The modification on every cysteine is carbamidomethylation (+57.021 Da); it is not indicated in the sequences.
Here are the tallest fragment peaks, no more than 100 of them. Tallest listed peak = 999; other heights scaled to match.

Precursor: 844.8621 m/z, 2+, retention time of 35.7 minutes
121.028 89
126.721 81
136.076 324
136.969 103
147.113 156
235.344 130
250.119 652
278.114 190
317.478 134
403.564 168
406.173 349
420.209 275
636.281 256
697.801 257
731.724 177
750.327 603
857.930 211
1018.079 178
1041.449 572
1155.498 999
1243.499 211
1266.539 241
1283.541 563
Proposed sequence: NYQQNYQNSESGEK
Posterior probability: 99%
Chemical formula: C69H101N21O29; Monoisotopic mass: 1687.7074 Da; Bond coverage: 8 of 13; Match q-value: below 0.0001; Source protein: Y-box-binding protein 1 (Ybx1, P62960); Organism: Mus musculus; Observed mass: 1687.710 Da; Order not shown by the fragments: N1-Y2, Y6-Q7, S9-E10, S11-E13
Fragment ions:
Y immonium 136.08
y1 147.11
a2 250.12
b2 278.11
b3 406.17
y4 420.21
y6 636.28
y12-NH3++ 697.80
y7 750.33
y9 1041.45
y10 1155.50
y11 1283.54

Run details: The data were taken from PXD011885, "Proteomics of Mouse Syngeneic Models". The analysed material came from Mus musculus. Sample details: strain: EMT6; tumor type: breast cancer; extract: membrane-enriched fraction. Proteins were subjected to digestion with trypsin. Spectra were recorded on Q Exactive using HCD fragmentation.